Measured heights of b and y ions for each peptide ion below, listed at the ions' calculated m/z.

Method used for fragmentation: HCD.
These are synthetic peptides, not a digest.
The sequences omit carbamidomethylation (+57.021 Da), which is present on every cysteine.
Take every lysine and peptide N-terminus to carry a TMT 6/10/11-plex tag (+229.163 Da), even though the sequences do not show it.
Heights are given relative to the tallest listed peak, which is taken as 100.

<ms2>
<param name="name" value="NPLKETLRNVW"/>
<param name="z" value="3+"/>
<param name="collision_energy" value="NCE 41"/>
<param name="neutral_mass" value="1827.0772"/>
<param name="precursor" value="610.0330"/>
<mz_array>205.097 344.213 441.266 456.308 520.829 554.350 571.353 574.310 627.895 637.875 687.394 694.417 742.943 788.441 917.484 1274.742 1484.879</mz_array>
<intensity_array>17 76 7 27 31 11 41 9 22 7 9 9 100 19 18 6 8</intensity_array>
<label>"y1" "b1" "b2" "b4++" "b5++" "b3" "b6++" "y4" "b7++" "y8++" "y5" "y9++" "y10++" "y6" "y7" "y8" "y10"</label>
</ms2>

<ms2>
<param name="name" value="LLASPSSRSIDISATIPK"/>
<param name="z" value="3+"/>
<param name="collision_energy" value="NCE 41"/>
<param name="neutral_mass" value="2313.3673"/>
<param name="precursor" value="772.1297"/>
<mz_array>237.168 343.254 376.276 456.338 473.328 521.316 527.375 564.832 586.413 614.407 621.374 678.888 687.460 735.430 758.497 778.946 798.492 814.464 845.529 850.991 864.988 885.524 894.507 930.025 958.613 986.567 1356.768</mz_array>
<intensity_array>2 27 17 16 100 4 13 2 7 17 1 23 4 2 2 4 4 4 3 6 6 2 1 2 3 3 2</intensity_array>
<label>"y2++" "b1" "y1" "b2" "y2" "b8++" "b3" "b9++" "y3" "b4" "b10++" "b11++" "y4" "b12++" "y5" "b13++" "b6" "b14++" "y6" "y14++" "b15++" "b7" "y15++" "y16++" "y7" "y17++" "b11"</label>
</ms2>

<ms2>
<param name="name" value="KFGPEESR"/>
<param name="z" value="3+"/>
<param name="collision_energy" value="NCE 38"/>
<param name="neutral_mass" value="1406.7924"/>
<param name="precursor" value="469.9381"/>
<mz_array>175.119 262.151 294.218 309.148 367.752 391.194 396.263 509.310 573.832 617.348 674.310 821.379</mz_array>
<intensity_array>94 100 17 5 12 17 40 62 78 26 21 19</intensity_array>
<label>"y1" "y2" "b1++" "y5++" "b2++" "y3" "b3++" "b5++" "b6++" "b7++" "y6" "y7"</label>
</ms2>

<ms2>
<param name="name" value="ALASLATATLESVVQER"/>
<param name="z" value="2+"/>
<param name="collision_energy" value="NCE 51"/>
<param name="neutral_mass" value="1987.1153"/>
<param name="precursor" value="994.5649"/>
<mz_array>175.119 301.207 304.162 414.291 432.220 485.328 531.289 572.361 630.357 685.445 717.389 756.482 846.432 857.529 928.567 959.516 1029.614</mz_array>
<intensity_array>34 100 6 56 4 44 4 53 2 24 4 18 1 5 1 1 1</intensity_array>
<label>"y1" "b1" "y2" "b2" "y3" "b3" "y4" "b4" "y5" "b5" "y6" "b6" "y7" "b7" "b8" "y8" "b9"</label>
</ms2>

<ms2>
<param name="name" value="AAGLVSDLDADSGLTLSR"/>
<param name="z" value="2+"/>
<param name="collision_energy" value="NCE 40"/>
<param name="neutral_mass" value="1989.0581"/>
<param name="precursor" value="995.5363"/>
<mz_array>175.119 262.151 301.207 372.244 375.235 429.266 476.283 542.350 589.367 641.418 646.388 728.450 733.420 843.477 848.447 919.484 956.561 1034.511 1071.588 1142.625 1147.595 1257.652 1262.622 1344.684 1349.654 1401.706 1448.723 1514.790 1561.807 1618.828 1689.865 1815.954</mz_array>
<intensity_array>28 7 52 29 7 58 7 62 4 31 9 10 100 41 5 57 5 7 21 3 32 11 5 2 15 5 9 2 3 8 6 3</intensity_array>
<label>"y1" "y2" "b1" "b2" "y3" "b3" "y4" "b4" "y5" "b5" "y6" "b6" "y7" "b7" "y8" "y9" "b8" "y10" "b9" "b10" "y11" "b11" "y12" "b12" "y13" "b13" "y14" "b14" "y15" "y16" "y17" "b17"</label>
</ms2>

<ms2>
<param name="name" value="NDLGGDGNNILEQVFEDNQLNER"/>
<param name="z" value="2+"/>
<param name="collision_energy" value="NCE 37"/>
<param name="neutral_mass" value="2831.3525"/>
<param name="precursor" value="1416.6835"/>
<mz_array>175.119 304.162 344.213 418.204 459.240 531.289 572.324 629.346 659.347 686.367 773.390 801.394 858.415 888.417 972.458 1017.460 1086.501 1164.528 1199.585 1263.596 1312.669 1391.655 1441.712 1520.698 1569.771 1633.782 1668.839 1746.866</mz_array>
<intensity_array>18 5 19 8 100 7 22 17 6 8 72 64 6 17 12 8 26 16 15 9 8 7 6 7 5 5 2 1</intensity_array>
<label>"y1" "y2" "b1" "y3" "b2" "y4" "b3" "b4" "y5" "b5" "y6" "b6" "b7" "y7" "b8" "y8" "b9" "y9" "b10" "y10" "b11" "y11" "b12" "y12" "b13" "y13" "b14" "y14"</label>
</ms2>

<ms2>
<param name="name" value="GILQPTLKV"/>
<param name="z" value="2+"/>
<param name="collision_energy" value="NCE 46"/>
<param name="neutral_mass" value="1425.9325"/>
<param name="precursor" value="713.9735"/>
<mz_array>287.192 400.276 475.344 513.360 588.428 641.418 689.476 738.471 786.529 839.519 914.587 952.603 1027.671</mz_array>
<intensity_array>96 100 25 64 13 49 8 2 29 6 1 1 1</intensity_array>
<label>"b1" "b2" "y2" "b3" "y3" "b4" "y4" "b5" "y5" "b6" "y6" "b7" "y7"</label>
</ms2>

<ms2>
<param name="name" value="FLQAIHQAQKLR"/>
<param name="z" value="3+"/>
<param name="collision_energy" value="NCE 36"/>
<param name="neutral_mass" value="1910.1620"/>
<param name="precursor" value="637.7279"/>
<mz_array>175.119 288.203 323.234 377.239 422.782 470.284 486.811 490.323 534.314 555.341 569.832 611.883 618.381 633.861 645.461 647.401 689.418 711.431 767.973 773.519 802.502 812.490 844.557 869.032 939.561 972.615 1067.620 1109.674 1138.657 1222.758 1266.716 1293.795 1421.854</mz_array>
<intensity_array>51 8 4 45 8 22 14 30 31 52 13 15 61 8 7 27 100 31 54 15 93 15 44 48 14 49 9 52 7 12 4 10 3</intensity_array>
<label>"y1" "y2" "y3++" "b1" "y5++" "b6++" "y6++" "b2" "b7++" "y7++" "b8++" "y8++" "b3" "b9++" "y3" "y9++" "b4" "y10++" "y11++" "y4" "b5" "b10++" "y5" "b11++" "b6" "y6" "b7" "y7" "b8" "y8" "b9" "y9" "y10"</label>
</ms2>

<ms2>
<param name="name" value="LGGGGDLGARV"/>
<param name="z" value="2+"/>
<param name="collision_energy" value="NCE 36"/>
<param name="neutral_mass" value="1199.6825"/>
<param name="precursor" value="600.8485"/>
<mz_array>343.254 400.276 457.297 515.330 542.309 571.340 686.367 687.378 799.451 801.421 856.473 858.443 927.510</mz_array>
<intensity_array>21 6 4 77 12 6 100 19 10 4 15 27 10</intensity_array>
<label>"b1" "b2" "b3" "y5" "b10++" "b5" "b6" "y7" "b7" "y9" "b8" "y10" "b9"</label>
</ms2>

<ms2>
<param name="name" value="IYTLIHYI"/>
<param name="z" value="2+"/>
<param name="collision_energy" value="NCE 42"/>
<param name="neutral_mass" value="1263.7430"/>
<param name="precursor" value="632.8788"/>
<mz_array>132.102 295.165 343.254 432.224 485.800 506.318 607.365 720.449 833.533</mz_array>
<intensity_array>1 6 26 6 2 26 91 100 37</intensity_array>
<label>"y1" "y2" "b1" "y3" "b6++" "b2" "b3" "b4" "b5"</label>
</ms2>

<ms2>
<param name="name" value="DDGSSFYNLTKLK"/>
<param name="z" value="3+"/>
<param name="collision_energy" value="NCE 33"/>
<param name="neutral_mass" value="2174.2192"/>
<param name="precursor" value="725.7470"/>
<mz_array>345.197 376.276 423.812 460.224 474.336 489.360 517.246 530.878 587.900 604.278 669.431 691.310 742.966 786.482 838.378 843.941 846.618 858.508 900.483 916.022 947.665 1060.749 1115.484 1228.568 1329.616</mz_array>
<intensity_array>40 88 26 100 48 56 8 39 30 11 16 19 13 11 29 40 18 59 23 25 24 7 15 5 3</intensity_array>
<label>"b1" "y1" "y3++" "b2" "y4++" "y2" "b3" "y5++" "y6++" "b4" "y7++" "b5" "y8++" "y9++" "b6" "b11++" "y3" "y11++" "b12++" "y12++" "y4" "y5" "b8" "b9" "b10"</label>
</ms2>